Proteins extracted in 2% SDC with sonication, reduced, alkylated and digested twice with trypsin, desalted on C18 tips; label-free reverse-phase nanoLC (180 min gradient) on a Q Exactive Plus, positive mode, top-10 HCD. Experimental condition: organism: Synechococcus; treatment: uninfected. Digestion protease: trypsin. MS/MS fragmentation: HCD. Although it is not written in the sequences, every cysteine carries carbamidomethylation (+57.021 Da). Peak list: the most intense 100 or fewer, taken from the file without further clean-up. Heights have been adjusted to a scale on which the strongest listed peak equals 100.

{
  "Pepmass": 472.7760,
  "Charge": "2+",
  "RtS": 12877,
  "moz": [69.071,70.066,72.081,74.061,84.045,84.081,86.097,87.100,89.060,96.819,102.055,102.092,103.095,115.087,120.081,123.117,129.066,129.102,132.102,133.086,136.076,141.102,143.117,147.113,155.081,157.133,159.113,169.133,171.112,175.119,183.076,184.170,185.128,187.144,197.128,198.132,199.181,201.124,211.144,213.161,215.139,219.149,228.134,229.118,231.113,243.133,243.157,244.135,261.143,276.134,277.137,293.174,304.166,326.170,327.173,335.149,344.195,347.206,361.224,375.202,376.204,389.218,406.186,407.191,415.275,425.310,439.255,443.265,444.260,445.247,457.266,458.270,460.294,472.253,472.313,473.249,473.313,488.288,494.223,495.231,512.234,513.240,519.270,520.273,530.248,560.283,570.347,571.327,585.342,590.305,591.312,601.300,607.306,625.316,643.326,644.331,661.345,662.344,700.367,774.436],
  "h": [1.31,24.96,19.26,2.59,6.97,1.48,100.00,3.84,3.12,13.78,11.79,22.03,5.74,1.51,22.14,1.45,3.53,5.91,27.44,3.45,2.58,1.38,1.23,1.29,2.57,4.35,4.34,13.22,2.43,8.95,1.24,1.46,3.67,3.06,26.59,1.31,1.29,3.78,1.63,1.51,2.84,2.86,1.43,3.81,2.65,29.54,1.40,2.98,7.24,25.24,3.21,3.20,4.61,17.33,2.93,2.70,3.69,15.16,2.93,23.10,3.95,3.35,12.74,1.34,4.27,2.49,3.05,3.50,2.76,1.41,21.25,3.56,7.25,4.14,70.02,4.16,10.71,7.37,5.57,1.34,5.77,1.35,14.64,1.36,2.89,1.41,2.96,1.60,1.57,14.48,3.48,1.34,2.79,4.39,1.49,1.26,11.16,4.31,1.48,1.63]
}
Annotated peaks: 132.10: y1 +I | 261.14: y2 +E | 457.27: y4 +PV | 570.35: y5 +I | 129.07: b2 +AG | 276.13: b3 +F | 375.20: b4 +V | 488.29: b5 +I | 585.34: b6 +P | 243.13: y2-H2O | 439.26: y4-H2O | 347.21: a4 | 460.29: a5 | 169.13: internal-PV-CO | 197.13: internal-PV | 201.12: internal-VE-CO | 211.14: internal-IP | 213.16: internal-VI | 229.12: internal-VE | 304.17: internal-GFV | 326.17: internal-PVE | 70.07: immonium P | 72.08: immonium V | 84.05: immonium E-H2O | 86.10: immonium L/I | 102.06: immonium E | 120.08: immonium F | 87.10: immonium L/I M+1 | 198.13: internal-PV M+1 | 244.14: y2-H2O M+1 | 277.14: b3 M+1 | 327.17: internal-PVE M+1 | 376.20: b4 M+1 | 458.27: y4 M+1
Shortlist:
1) AGFVIPVEI: 99%
Calculated mass: 943.5379 Da; Precursor error: -0.4 ppm; Bond coverage: 7 of 8; Measured neutral mass: 943.537 Da; Cleavage: one end was not made by the enzyme